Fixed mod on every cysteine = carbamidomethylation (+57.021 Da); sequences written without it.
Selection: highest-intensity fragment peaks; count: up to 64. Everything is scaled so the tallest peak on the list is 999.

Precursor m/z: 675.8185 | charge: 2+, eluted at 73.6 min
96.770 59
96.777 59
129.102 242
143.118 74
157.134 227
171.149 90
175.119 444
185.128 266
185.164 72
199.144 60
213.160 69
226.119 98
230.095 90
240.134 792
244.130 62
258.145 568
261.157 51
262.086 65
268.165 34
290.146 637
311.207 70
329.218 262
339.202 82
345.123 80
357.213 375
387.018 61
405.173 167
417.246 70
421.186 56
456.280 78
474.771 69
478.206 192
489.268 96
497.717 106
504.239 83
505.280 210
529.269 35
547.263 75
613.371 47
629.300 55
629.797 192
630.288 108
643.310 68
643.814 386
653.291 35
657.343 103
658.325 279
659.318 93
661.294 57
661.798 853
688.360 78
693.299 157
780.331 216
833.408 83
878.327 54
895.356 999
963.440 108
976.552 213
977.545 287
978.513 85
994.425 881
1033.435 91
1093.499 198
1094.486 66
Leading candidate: GSLVVN(+0.98)SSQGGGCK
P(correct): 99%
Alternatives: none
Chemical formula: C53H91N17O22S | Theoretical neutral mass: 1349.6245 Da | Error: -1.5 ppm | Explained intensity: 44% | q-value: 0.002 | Residues the ladder does not order: G1-L3, S8-Q9, G11-K14
Fragment ions: 129.102 is y1-18 | 240.134 is b3-18 | 258.145 is b3 | 329.218 is a4 | 339.202 is b4-18 | 357.213 is b4 | 421.186 is y4 | 456.280 is b5 | 478.206 is y5 | 497.717 is y10(2+) | 693.299 is y7 | 780.331 is y8 | 878.327 is y9-17 | 895.356 is y9 | 994.425 is y10 | 1093.499 is y11

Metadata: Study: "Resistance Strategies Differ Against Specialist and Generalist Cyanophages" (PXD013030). Sample details: organism: Synechococcus; treatment: cyanophage infection. Digestion was done with trypsin. Peptides were fragmented with HCD and the spectra were recorded on Q Exactive.